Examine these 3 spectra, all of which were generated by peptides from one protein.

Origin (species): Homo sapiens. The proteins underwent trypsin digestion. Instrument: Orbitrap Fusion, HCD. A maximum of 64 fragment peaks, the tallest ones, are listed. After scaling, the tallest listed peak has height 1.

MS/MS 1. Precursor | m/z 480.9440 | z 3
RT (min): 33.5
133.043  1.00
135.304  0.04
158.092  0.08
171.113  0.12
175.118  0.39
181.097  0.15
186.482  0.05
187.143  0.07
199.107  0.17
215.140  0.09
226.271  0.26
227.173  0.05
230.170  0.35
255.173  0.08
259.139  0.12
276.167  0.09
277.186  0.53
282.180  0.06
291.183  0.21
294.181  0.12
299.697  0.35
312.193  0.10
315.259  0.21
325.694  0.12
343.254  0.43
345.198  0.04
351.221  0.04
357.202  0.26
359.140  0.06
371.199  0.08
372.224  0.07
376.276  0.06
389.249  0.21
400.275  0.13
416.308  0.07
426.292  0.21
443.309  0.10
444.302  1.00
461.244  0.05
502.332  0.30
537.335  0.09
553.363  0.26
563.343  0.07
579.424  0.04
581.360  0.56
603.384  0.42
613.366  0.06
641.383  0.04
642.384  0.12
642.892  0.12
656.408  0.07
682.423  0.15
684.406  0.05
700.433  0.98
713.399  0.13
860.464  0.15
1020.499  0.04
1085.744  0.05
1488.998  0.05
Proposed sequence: (+229.16)-ITHC(+57.02)PTLLTR - near certain
Peaks accounted for:
133.043,immonium C(cam)
444.302,b2
700.433,y6
581.360,b3
343.254,b1
603.384,y5
175.118,y1
230.170,cleaved tag
502.332,y4
553.363,a3
426.292,b2-H2O
315.259,a1
291.183,b3²⁺
389.249,y3
199.107,int PT
181.097,int PT-H2O
682.423,y6-H2O
860.464,y7
259.139,y2-NH3
171.113,int PT-CO
294.181,int PTL-H2O
312.193,int PTL
276.167,y2
215.140,int TL
158.092,y1-NH3
371.199,b4²⁺
372.224,y3-NH3
416.308,a2
187.143,int TL-CO
359.140,int C(+57.02)PT
282.180,b3-H2O²⁺
461.244,b6-H2O²⁺
227.173,int LL

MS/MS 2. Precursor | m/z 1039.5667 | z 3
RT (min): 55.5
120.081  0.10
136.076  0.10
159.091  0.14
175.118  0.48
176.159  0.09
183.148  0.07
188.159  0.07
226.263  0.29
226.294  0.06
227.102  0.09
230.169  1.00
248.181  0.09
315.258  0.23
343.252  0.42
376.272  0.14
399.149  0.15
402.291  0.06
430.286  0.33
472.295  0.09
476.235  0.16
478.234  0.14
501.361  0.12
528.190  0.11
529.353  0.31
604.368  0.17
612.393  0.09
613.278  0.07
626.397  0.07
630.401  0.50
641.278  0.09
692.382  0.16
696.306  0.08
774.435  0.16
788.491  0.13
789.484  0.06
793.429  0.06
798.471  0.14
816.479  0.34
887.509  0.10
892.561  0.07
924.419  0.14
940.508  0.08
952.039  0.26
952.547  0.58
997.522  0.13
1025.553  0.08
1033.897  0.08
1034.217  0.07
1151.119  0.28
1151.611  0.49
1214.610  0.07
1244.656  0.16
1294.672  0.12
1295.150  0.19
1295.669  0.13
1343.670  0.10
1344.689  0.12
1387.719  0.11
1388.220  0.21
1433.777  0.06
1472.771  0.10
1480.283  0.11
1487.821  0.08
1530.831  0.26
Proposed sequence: (+229.16)-LSVTWPEGDELLPNEVRPAGTPIGALR - near certain
Peaks accounted for:
230.169,cleaved tag
952.547,y10
630.401,b4
1151.611,y22²⁺+i
175.118,y1
343.252,b1
816.479,b5
430.286,b2
529.353,b3
1151.119,y22²⁺
1530.831,y15-NH3
952.039,y18²⁺
315.258,a1
1388.220,y26²⁺+i
604.368,y12²⁺
774.435,y15²⁺
399.149,int PEGD
798.471,b5-H2O
159.091,immonium W
501.361,a3
1294.672,b22²⁺
1387.719,y26²⁺
528.190,int PEGDE
887.509,y17²⁺
1343.670,b10
612.393,b4-H2O
641.278,int PEGDEL
227.102,int PE
1033.897,parent-NH3³⁺
1214.610,b9
626.397,y6
1433.777,y14-NH3
402.291,a2

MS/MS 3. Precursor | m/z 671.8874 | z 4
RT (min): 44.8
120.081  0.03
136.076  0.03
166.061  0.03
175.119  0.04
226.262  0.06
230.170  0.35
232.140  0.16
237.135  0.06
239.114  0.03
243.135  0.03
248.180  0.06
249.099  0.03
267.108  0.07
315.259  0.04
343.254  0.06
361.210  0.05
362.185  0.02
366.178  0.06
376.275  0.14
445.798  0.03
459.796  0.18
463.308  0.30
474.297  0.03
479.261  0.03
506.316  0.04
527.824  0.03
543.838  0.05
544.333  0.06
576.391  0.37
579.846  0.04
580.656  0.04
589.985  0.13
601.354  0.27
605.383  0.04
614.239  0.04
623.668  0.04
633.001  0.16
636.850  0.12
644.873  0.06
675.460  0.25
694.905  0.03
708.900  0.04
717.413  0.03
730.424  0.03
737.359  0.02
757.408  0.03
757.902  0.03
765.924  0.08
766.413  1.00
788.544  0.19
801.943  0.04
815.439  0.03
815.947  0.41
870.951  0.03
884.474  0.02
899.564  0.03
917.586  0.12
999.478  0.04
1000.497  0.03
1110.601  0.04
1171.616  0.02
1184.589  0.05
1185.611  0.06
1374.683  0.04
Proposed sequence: (+229.16)-MISK(+229.16)PADSQDVHELVLSK(+229.16) - near certain
Peaks accounted for:
766.413,b10²⁺
815.947,b11²⁺
576.391,y3
230.170,cleaved tag
463.308,y2
601.354,b7²⁺
675.460,y4
788.544,y5
459.796,b4²⁺
633.001,b13³⁺
376.275,y1
589.985,b12³⁺
917.586,y6
267.108,int HE
644.873,b8²⁺
366.178,int VHE
237.135,int VH
361.210,b1
543.838,b6²⁺
708.900,b9²⁺
614.239,int PADSQD
474.297,b2
239.114,int HE-CO
757.902,b10-NH3²⁺
249.099,int HE-H2O
757.408,b10-H2O²⁺
527.824,y7²⁺
479.261,int VHEL
243.135,int EL
884.474,b12²⁺

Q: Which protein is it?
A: Structural maintenance of chromosomes flexible hinge domain-containing protein 1 (SMCHD1, A6NHR9).